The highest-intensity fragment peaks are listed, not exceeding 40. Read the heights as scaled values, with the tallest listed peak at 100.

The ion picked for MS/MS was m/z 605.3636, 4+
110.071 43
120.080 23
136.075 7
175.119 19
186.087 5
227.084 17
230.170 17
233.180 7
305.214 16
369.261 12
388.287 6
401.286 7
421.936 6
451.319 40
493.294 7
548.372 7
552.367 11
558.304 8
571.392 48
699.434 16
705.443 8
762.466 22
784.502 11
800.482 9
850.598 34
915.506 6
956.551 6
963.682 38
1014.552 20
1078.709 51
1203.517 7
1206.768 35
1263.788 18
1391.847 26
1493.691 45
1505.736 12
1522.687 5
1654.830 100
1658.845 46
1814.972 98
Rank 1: (tmtpro)-K(tmtpro)LLDQGQAGDNVGILLR (99%)
Molecular formula: C94[13C]14H186N26[15N]4O31; Calculated mass: 2417.4251 Da; Explained intensity: 35%; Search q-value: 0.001; Observed mass: 2417.425 Da
Fragment annotation:
ion	m/z
b4+	1078.709
y5+	571.392
b3+	963.682
b5+	1206.768
b2+	850.598
b7+	1391.847
y1+	175.119
b6+	1263.788
cleaved tag	305.214
b1++	369.261
y7+	784.502
y3+	401.286
y9+	956.551

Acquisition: Digestion was done with trypsin. Instrument of acquisition: Orbitrap Exploris 480. Fragment peaks have been charge-reduced to 1+ wherever their charge could be determined.